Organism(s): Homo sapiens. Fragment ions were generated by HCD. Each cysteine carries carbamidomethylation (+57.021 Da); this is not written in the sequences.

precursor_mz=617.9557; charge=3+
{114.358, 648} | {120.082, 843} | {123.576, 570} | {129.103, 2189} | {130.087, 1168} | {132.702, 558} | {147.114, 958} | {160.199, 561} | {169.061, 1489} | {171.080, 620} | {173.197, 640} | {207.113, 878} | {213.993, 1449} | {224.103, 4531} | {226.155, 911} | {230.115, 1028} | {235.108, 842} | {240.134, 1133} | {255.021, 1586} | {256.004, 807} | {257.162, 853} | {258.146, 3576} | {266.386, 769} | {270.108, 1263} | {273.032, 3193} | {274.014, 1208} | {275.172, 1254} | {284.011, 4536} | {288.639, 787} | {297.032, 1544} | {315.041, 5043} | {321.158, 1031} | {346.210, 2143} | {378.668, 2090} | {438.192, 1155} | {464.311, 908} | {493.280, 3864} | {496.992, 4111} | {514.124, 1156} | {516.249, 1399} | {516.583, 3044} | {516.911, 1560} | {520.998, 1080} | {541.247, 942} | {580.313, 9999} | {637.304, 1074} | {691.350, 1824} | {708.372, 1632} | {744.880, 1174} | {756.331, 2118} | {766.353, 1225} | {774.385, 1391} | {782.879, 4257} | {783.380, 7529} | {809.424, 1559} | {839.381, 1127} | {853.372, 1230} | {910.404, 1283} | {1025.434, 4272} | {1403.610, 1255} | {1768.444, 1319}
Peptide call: EGTPNRESGDTQSFAQK
Assignment confidence: 99%
Close rivals: n/a
Formula: C75H118N24O31
Monoisotopic mass: 1850.8395 Da
Intensity explained: 48%
Species: Homo sapiens
Labelled peaks: 120.082 is imm F, 129.103 is y1-H2O, 130.087 is y1-NH3, 147.114 is y1, 169.061 is b2-H2O, 257.162 is y2-H2O, 258.146 is y2-NH3, 270.108 is b3-H2O, 275.172 is y2, 346.210 is y3, 493.280 is y4, 580.313 is y5, 637.304 is b6-H2O, 691.350 is y6-NH3, 708.372 is y6, 766.353 is b7-H2O, 782.879 is y14²⁺, 783.380 is y14²⁺+i, 809.424 is y7, 853.372 is b16²⁺, 910.404 is b9-H2O, 1025.434 is b10-H2O